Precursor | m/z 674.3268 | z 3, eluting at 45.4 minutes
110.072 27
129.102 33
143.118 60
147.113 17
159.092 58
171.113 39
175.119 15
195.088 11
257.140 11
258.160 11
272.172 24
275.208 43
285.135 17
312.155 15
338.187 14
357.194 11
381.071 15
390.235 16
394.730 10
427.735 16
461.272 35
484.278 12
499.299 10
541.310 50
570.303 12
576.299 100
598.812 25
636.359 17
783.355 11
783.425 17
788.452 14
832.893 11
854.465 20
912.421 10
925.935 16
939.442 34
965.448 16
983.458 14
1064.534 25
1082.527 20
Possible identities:
1. VAWVSHDSTVC[Trioxidation]LVDADKK [0.90]
Mods: trioxidation on C11; Formula: C86H137N23O31S; Monoisotopic mass: 2019.9572 Da; Bonds covered: 12 of 17; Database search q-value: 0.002; Measured neutral mass: 2019.959 Da; Residues whose order the peaks leave open: V1-A2, S5-T9
Marked peaks: 576.30: y5, 143.12: a2, 159.09: Imm-W, 275.21: y2, 171.11: b2, 461.27: y4, 939.44: y8, 129.10: y1-H2O, 110.07: Imm-H, 1082.53: b10, 147.11: y1, 390.24: y3, 925.94: y16++, 965.45: b9-H2O, 338.19: y6++, 788.45: y7, 983.46: b9, 783.36: y14++, 357.19: b3, 832.89: y15++, 394.73: y7++

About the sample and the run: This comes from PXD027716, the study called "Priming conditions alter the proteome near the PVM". Sample from Mus musculus. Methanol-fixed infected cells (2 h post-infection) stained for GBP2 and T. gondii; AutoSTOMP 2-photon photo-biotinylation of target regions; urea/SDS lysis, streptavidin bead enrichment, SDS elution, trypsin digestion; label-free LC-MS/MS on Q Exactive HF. The sample: strain: T. gondii ME49 expressing GFP and luciferase; material: bone marrow-derived dendritic cells; treatment: Toxoplasma gondii infection; time: 2 h post-infection. Proteolytic enzyme: trypsin. Spectra from Q Exactive HF, fragmentation method HCD.